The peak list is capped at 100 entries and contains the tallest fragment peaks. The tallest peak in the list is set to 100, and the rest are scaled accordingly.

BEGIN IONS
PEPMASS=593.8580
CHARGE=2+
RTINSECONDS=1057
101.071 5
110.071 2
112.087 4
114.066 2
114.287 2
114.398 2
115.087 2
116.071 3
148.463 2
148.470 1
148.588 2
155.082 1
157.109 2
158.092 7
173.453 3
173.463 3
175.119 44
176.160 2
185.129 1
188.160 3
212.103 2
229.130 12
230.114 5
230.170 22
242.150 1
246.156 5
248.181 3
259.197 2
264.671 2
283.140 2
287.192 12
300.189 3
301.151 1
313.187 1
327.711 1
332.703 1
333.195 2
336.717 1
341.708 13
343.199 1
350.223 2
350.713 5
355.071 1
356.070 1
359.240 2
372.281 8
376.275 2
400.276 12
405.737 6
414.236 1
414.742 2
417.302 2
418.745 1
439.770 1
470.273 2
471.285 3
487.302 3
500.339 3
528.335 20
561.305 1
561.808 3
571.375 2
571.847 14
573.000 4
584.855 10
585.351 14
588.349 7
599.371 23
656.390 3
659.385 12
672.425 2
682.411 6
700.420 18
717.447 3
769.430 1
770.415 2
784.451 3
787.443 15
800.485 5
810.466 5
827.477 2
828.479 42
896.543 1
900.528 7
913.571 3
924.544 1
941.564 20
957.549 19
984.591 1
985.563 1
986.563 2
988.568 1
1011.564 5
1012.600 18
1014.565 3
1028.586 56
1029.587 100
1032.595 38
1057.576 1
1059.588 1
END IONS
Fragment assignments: 175.12 = y1+, 246.16 = y2+, 359.24 = y3+, 487.30 = y4+, 588.35 = y5+, 659.39 = y6+, 787.44 = y7+, 900.53 = y8+, 287.19 = b1+, 400.28 = b2+, 528.34 = b3+, 599.37 = b4+, 700.42 = b5+, 828.48 = b6+, 941.56 = b7+, 1012.60 = b8+, 157.11 = y1-H2O+, 158.09 = y1-NH3+, 229.13 = y2-NH3+, 470.27 = y4-NH3+, 769.43 = y7-H2O+, 770.42 = y7-NH3+, 682.41 = b5-H2O+, 810.47 = b6-H2O+, 924.54 = b7-NH3+, 259.20 = a1+, 372.28 = a2+, 500.34 = a3+, 571.38 = a4+, 672.43 = a5+, 800.49 = a6+, 913.57 = a7+, 584.86 = precursor-H2O++, 585.35 = precursor-NH3++, 185.13 = int LA, 212.10 = int TQ-H2O, 230.11 = int TQ, 242.15 = int LQ, 283.14 = int QAT-H2O, 301.15 = int QAT, 313.19 = int LQA, 343.20 = int TQL, 414.24 = int LQAT, 101.07 = imm Q, 112.09 = imm R-NH3, 230.17 = intact tag
Assignment: [+229.1629]-GLQATQLAR
Confidence in the match: very high
Modified residues: a TMT 6/10/11-plex tag on the N-terminus
Elemental formula: C48[13C]4H92N15[15N]O15
Error: -1.5 ppm
Share of listed intensity explained: 53%
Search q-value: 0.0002
Protein: Thiosulfate:glutathione sulfurtransferase (TSTD1, Q8NFU3)
Location: 85-93

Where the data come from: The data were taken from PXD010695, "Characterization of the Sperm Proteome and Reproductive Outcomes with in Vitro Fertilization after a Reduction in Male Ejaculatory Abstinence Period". The biological source of the sample is Homo sapiens. Sample conditions: material: sperm from semen; clinical group: normal. Digestion: trypsin. Spectra were recorded on Orbitrap Fusion using HCD fragmentation.